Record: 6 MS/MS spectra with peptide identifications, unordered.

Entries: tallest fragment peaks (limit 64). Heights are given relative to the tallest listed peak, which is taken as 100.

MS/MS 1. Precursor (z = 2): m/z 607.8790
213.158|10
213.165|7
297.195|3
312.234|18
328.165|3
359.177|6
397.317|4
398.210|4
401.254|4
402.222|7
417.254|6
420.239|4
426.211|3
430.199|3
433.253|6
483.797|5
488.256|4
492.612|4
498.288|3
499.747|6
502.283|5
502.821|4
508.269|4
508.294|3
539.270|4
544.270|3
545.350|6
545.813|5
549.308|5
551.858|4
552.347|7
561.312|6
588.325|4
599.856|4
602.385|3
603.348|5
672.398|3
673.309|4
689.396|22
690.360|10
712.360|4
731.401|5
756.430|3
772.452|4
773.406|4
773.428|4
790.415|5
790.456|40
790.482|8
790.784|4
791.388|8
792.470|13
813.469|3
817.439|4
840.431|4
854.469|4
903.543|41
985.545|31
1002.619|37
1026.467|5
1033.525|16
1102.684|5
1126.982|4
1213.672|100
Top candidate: IVVITSGKGGVGK
Certainty: 90%
Alternatives: none close
Assignments: b2 at 213.165; b3 at 312.234; y5 at 417.254; y6 at 545.350; y9-18 at 772.452; y9-17 at 773.428; y9 at 790.456; y10 at 903.543; y11 at 1002.619

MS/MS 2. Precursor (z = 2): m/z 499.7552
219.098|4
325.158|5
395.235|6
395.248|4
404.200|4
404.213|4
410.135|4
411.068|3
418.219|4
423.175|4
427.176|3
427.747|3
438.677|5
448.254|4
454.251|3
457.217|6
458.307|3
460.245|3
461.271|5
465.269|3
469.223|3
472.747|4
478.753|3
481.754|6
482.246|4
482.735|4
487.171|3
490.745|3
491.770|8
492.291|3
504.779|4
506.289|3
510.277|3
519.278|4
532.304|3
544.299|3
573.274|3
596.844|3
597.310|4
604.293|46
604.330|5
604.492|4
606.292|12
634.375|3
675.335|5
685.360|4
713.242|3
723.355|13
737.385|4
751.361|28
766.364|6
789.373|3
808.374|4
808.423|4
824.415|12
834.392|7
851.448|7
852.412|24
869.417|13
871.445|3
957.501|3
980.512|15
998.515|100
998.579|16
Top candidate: FNRADFTK
Certainty: 99%
Alternatives: none close
Assignments: y3 at 395.235; b5 at 604.293; b6 at 751.361; a7 at 824.415; y7 at 851.448; b7 at 852.412; precursor at 998.515

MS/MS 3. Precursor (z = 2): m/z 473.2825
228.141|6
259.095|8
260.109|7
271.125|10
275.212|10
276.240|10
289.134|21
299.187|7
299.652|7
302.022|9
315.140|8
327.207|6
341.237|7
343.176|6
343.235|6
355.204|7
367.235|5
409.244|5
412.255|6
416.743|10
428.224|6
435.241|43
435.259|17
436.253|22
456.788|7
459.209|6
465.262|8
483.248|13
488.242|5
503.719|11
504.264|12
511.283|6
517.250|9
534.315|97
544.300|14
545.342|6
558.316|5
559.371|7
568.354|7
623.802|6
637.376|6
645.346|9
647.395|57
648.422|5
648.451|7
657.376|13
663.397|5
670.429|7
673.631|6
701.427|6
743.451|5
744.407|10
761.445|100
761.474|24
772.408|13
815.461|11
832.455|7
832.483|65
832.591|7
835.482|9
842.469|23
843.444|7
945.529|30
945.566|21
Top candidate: LANIVC(cam)KK
Certainty: 99%
Alternatives: none close
Assignments: internal VC(cam) at 260.109; y2 at 275.212; internal C(cam)K at 289.134; internal NIV at 327.207; b4 at 412.255; y7(2+) at 416.743; y3 at 435.241; y4 at 534.315; y5 at 647.395; y6-17 at 744.407; y6 at 761.445; y7-17 at 815.461; y7 at 832.483; precursor at 945.566

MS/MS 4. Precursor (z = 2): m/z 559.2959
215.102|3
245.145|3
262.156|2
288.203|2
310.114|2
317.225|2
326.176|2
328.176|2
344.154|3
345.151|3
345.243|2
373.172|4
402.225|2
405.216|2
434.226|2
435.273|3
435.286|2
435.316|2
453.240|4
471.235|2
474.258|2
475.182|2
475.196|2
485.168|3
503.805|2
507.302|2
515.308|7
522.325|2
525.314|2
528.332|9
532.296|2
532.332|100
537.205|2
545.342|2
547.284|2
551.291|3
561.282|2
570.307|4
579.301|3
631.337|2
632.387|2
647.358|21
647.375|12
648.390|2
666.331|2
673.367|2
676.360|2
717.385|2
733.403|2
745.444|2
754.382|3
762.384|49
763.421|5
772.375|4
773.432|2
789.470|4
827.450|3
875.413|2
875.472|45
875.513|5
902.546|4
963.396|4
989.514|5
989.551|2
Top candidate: ELLDDPFLR
Certainty: 99%
Alternatives: none close
Assignments: y2 at 288.203; y3 at 435.273; b4-18 at 453.240; y4-17 at 515.308; y4 at 532.332; y5 at 647.358; y6 at 762.384; y7 at 875.472

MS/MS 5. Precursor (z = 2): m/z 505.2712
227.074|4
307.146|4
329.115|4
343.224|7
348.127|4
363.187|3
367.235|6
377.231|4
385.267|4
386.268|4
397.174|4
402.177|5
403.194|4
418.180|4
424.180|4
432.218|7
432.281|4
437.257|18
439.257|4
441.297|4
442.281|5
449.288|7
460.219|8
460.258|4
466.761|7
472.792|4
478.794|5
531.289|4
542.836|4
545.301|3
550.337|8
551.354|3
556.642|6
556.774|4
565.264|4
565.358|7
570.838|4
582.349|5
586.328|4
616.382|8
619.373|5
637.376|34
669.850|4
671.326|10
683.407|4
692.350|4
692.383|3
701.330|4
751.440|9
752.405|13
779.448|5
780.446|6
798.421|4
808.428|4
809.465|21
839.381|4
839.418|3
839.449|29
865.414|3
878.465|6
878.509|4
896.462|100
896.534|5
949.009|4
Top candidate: IGSDSLVYR
Certainty: 99%
Alternatives: none close
Assignments: y3 at 437.257; y5 at 637.376; y6 at 752.405; y8 at 896.462

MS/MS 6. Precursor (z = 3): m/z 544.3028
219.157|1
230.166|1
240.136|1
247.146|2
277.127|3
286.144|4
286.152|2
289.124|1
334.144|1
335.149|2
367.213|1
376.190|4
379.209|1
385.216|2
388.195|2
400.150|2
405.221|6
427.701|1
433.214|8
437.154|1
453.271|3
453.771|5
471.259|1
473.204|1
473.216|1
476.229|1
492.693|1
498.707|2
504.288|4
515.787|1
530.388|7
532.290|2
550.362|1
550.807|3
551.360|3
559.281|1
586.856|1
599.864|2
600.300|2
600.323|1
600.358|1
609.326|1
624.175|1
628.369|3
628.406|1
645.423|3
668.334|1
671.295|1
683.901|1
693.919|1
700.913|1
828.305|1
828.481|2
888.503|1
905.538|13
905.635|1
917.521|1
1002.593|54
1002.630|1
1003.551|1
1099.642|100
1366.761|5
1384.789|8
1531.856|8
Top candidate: VFEGVPPPYDKVKR
Certainty: 99%
Alternatives: none close
Assignments: a2 at 219.157; b2 at 247.146; internal EGV at 286.144; internal FEG at 334.144; b3 at 376.190; a4 at 405.221; b4 at 433.214; y7(2+) at 453.271; a5 at 504.288; y4 at 530.388; b5 at 532.290; y10(2+) at 599.864; y11(2+) at 628.369; y5 at 645.423; y7-17 at 888.503; y7 at 905.538; y8 at 1002.593; y9 at 1099.642; y12-18 at 1366.761; y12 at 1384.789; y13 at 1531.856

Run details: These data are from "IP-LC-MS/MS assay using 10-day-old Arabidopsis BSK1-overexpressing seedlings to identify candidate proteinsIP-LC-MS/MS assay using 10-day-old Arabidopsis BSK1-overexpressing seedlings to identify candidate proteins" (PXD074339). In terms of species, the sample is from Arabidopsis thaliana. The sample: material: seedlings; time: 10 days; extract: anti-GFP immunoprecipitation. Protease: trypsin. Acquired on timsTOF Pro with CID.